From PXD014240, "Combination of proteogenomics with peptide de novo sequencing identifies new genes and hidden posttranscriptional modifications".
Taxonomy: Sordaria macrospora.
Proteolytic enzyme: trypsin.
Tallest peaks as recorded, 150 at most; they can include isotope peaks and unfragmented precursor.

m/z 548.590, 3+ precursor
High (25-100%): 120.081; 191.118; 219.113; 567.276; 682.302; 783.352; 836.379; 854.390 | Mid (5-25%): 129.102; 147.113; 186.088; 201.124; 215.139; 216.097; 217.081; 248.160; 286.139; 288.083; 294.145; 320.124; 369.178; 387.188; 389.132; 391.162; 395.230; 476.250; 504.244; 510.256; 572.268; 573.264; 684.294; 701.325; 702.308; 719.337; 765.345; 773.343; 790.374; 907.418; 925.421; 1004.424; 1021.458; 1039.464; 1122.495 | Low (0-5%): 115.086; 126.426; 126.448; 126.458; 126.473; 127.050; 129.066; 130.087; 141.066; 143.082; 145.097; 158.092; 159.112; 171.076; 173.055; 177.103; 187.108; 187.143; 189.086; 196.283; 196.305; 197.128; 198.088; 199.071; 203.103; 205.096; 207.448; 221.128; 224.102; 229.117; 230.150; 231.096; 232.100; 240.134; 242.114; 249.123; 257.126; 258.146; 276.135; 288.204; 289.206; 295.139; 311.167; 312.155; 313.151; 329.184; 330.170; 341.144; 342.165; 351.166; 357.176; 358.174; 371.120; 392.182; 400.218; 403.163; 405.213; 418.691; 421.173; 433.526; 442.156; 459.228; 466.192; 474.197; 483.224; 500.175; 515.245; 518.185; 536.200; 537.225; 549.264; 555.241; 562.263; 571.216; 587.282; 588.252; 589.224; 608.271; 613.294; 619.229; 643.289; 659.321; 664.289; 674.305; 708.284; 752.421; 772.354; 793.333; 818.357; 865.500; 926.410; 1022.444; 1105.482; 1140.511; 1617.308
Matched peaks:
115.086 internal-AA-CO
120.081 immonium F
129.102 y1-H2O
130.087 y1-NH3
143.082 internal-AA
147.113 y1
158.092 internal-NA-CO
173.055 internal-GD
177.103 internal-FG-CO
186.088 internal-NA
187.143 internal-IT-CO
189.086 internal-TD-CO
191.118 a2
197.128 internal-IT-H2O
198.088 internal-TN-H2O
199.071 internal-TD-H2O
201.124 internal-DI-CO
205.096 internal-FG
215.139 internal-IT
216.097 internal-TN
217.081 internal-TD
219.113 b2
221.128 internal-FT-CO
229.117 internal-DI
230.150 y2-H2O
248.160 y2
249.123 internal-FT
257.126 internal-NAA
276.135 b3
286.139 internal-GDI
288.083 internal-DGD
320.124 internal-FGD
329.184 internal-ITN
358.174 internal-TNAA
387.188 internal-GDIT
389.132 internal-TDGD
391.162 b4
392.182 y7 2+
395.230 y3
400.218 internal-ITNA
418.691 y8-H2O 2+
421.173 internal-GDFT
476.250 a5
504.244 b5
510.256 y4
567.276 y5
587.282 b6-H2O
664.289 y6-H2O
682.302 y6
701.325 b7-H2O
702.308 b7-NH3
719.337 b7
765.345 y7-H2O
773.343 b8-NH3
783.352 y7
790.374 b8
836.379 y8-H2O
854.390 y8
907.418 y9-H2O
925.421 y9
1021.458 y10-H2O
1022.444 y10-NH3
1039.464 y10
1140.511 y11
Call: AFGDITNAATDGDFTK
Chance of being right: 99%
PTMs: none; Calculated monoisotopic mass: 1642.7475 Da; Intensity explained: 81%; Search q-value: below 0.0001; Source protein: histidine kinase (SMACR_00616, A0A8S8ZHC5); Location: 649-664; Measured neutral mass: 1642.748 Da; Stretches of unproven order: A1-F2